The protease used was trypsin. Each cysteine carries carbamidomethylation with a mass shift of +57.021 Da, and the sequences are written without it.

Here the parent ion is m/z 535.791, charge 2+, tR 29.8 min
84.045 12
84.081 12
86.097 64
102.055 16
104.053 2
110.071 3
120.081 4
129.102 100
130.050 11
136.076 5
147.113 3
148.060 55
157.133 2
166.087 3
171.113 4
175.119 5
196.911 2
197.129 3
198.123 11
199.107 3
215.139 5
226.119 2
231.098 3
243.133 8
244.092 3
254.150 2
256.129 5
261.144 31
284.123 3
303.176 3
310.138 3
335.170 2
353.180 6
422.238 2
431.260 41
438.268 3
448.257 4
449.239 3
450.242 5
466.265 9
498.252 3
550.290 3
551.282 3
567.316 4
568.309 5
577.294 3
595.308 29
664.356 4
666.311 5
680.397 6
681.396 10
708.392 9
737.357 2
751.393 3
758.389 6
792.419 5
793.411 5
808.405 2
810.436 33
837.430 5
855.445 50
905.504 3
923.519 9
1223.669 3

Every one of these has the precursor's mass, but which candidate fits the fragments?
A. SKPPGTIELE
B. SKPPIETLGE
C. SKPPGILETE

SKPPGTIELE (A). In terms of matched b and y ions, the counts are 8 for A, 4 for B and 4 for C.

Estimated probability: 0.98
Ion assignments: 86.097 = immonium L/I; 148.060 = y1; 855.445 = y8; 810.436 = b8; 261.144 = y2; 595.308 = PPGTIE internal; 102.055 = immonium E; 84.081 = immonium K-NH3; 84.045 = immonium E-H2O; 198.123 = b2-H2O; 130.050 = y1-H2O; 681.396 = b7; 466.265 = PPGTI internal; 923.519 = b9; 243.133 = y2-H2O; 758.389 = y7; 353.180 = PPGT internal; 793.411 = b8-NH3; 215.139 = TI internal; 568.309 = b6; 792.419 = b8-H2O; 837.430 = y8-H2O; 256.129 = PGT internal; 199.107 = b2-NH3; 551.282 = b6-NH3; 197.129 = TI-H2O internal; 905.504 = b9-H2O; 498.252 = PGTIE internal